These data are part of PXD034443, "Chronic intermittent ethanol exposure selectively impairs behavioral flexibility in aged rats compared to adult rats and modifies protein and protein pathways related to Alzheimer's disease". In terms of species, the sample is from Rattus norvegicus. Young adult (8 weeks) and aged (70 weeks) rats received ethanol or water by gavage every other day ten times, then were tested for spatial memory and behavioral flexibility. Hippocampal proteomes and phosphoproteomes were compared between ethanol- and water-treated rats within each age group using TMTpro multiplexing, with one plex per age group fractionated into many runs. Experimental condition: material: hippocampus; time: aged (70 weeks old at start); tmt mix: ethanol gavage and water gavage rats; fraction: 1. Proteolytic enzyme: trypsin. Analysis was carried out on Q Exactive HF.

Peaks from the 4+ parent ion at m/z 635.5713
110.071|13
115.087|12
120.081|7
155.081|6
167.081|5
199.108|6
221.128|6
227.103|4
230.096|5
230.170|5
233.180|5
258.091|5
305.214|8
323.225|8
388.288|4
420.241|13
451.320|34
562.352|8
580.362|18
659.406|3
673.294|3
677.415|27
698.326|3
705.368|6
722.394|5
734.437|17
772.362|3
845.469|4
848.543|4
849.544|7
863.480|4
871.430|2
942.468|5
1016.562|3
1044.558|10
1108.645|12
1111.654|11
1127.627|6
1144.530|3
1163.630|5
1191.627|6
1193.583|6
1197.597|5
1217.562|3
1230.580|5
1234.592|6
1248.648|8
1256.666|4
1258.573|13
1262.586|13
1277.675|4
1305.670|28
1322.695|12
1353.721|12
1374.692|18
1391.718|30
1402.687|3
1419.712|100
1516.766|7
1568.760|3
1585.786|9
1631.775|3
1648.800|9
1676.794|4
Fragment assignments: y1 (451.320); y2 (580.362); y3 (677.415); y4 (734.437); y5 (863.480); b3 (722.394); b6 (1044.558); b7 (1191.627); b8 (1248.648); b9 (1305.670); b10 (1419.712); b11 (1516.766); b12 (1676.794); y2-H2O (562.352); y3-H2O (659.406); y5-H2O (845.469); b3-NH3 (705.368); b10-NH3 (1402.687); a6 (1016.562); a7 (1163.630); a9 (1277.675); a10 (1391.718); a12 (1648.800); internal-GP (155.081); internal-PE-CO (199.108); internal-PE (227.103); internal-PC(+57.02)-CO (230.096); internal-PC(+57.02) (258.091); immonium F (120.081); tag ion (305.214)
Proposed peptide: (+304.21)-TC(+57.02)RPPQFGGNPC(+57.02)EGPEK(+304.21) (99%)
Modified residues: a TMTpro tag on the N-terminus, carbamidomethylation on C2, carbamidomethylation on C12 and a TMTpro tag on K17; Molecular formula: C96[13C]14H173N27[15N]4O33S2; Calculated monoisotopic mass: 2538.2605 Da; Mass error: -1.7 ppm; Matched intensity: 61%; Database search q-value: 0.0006; Protein match: Adhesion G protein-coupled receptor B1 (Adgrb1, C0HL12); Location: 431-447; Species: Rattus norvegicus; Order not fixed by the main ion series: T1-R3, P4-Q6